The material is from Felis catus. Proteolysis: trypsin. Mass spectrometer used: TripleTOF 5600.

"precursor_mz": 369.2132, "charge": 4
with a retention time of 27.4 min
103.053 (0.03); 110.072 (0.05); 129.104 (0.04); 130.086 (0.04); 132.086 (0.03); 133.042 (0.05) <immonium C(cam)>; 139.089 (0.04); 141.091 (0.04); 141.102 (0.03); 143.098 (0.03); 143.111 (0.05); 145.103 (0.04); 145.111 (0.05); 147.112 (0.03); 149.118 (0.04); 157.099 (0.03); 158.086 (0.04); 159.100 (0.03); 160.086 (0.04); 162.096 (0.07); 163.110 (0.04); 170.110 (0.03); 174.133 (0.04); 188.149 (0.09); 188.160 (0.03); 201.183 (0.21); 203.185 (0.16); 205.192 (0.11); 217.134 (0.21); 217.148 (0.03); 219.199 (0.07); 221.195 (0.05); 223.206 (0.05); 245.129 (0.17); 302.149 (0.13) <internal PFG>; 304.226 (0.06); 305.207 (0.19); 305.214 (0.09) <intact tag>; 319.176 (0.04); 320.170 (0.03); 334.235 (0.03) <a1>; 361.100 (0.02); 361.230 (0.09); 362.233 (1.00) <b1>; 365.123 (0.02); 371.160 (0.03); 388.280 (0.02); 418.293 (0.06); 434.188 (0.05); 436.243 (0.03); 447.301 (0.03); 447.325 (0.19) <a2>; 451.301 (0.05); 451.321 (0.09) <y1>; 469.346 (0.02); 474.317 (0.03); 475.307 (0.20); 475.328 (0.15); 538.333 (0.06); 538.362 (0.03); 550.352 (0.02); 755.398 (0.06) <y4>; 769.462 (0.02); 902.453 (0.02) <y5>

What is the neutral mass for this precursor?
1472.824 Da. Working: subtract the proton mass 1.00728 from the m/z, then multiply by 4.

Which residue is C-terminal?
Lysine [K].

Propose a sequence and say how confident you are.
[iTRAQ8plex]-GLPFGC[Carbamidomethyl]SK[iTRAQ8plex]
Chance of being right: 95%